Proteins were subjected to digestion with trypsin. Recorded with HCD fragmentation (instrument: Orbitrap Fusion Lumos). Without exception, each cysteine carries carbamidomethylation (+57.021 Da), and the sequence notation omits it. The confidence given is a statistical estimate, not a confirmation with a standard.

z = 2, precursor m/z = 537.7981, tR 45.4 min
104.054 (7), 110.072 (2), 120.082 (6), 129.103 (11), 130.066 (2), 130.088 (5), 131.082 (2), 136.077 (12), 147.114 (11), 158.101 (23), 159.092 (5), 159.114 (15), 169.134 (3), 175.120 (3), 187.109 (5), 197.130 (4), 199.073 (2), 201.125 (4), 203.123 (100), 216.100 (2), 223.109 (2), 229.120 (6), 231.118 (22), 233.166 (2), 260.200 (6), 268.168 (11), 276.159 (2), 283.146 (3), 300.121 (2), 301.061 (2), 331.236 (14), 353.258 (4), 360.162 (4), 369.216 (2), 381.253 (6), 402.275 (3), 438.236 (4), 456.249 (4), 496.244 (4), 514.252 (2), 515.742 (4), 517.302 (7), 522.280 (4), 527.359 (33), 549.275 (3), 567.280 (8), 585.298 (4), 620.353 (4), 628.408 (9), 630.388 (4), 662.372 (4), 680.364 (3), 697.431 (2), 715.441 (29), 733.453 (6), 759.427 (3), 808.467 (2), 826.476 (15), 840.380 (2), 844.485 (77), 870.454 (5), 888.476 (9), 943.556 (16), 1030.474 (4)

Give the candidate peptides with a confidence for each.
{"MVESTPVAIK": "90%"}

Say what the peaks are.
y1 (147.114), y2 (260.200), y3 (331.236), y5 (527.359), y6 (628.408), y7 (715.441), y8 (844.485), y9 (943.556), b2 (231.118), b3 (360.162), y1-18 (129.103), y1-17 (130.088), y7-18 (697.431), y8-18 (826.476), a2 (203.123), internal PV-28 (169.134), internal PV (197.130), internal VE-28 (201.125), internal VE (229.120), internal PVA (268.168), internal TPVA (369.216), internal PVAI (381.253), M immonium (104.054)

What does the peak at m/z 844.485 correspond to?
m/z 844.485 = y8; the last 8 residues (ESTPVAIK), charge 1+.

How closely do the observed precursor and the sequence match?
Since the calculated m/z is 537.7968, the error works out to +2.4 ppm.

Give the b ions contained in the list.
b2 and b3.